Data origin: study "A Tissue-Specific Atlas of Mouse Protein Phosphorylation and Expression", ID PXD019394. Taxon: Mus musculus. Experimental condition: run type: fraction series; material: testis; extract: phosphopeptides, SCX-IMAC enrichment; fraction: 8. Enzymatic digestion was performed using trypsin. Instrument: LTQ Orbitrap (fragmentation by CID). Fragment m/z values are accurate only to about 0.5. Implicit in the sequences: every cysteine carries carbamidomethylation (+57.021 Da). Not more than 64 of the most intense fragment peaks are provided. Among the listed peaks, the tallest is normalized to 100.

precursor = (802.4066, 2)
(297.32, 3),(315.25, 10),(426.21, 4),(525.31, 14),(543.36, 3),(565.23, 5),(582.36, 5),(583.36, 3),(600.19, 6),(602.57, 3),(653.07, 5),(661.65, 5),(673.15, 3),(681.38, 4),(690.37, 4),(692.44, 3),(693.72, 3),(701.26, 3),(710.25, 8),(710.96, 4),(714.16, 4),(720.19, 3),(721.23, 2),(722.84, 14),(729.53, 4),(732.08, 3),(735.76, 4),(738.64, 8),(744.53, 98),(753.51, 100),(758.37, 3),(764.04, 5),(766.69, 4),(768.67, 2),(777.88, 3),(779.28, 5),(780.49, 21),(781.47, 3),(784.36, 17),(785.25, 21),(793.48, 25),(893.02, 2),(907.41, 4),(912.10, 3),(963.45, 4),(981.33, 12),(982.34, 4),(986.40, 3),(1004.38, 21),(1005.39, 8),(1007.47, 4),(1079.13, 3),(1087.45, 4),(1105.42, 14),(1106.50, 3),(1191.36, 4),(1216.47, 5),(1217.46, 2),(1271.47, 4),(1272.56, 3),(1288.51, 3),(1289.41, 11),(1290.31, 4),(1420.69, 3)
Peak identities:
p-H3PO4 2+	753.51
p-H2O 2+	793.48
y9	1004.38
y5	525.31
y10	1105.42
b10-H3PO4	981.33
b12	1289.41
y3	315.25
y13 2+	710.25
y9 iso1	1005.39
b6	600.19
y7	779.28
y11-H2O	1216.47
y10-H2O	1087.45
y8	907.41
b12 iso1	1290.31
b12-H2O	1271.47
b10-H3PO4 iso1	982.34
y10-H3PO4	1007.47
y7-H3PO4	681.38
y10 iso1	1106.50
y9-H2O	986.40
Best hit: ALNAETPKSS[Phospho]PLPAK
Est. probability: 95%
Modified residues: phosphorylation on S10 | Calculated mass: 1602.8018 Da | Share of listed intensity explained: 48% | Backbone bonds with an ion: 7 of 14 | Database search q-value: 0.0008 | Taxon: Mus musculus | Observed mass: 1602.799 Da | Order not shown by the fragments: A1-L2, N3-E5, S9-S10, P11-L12, P13-K15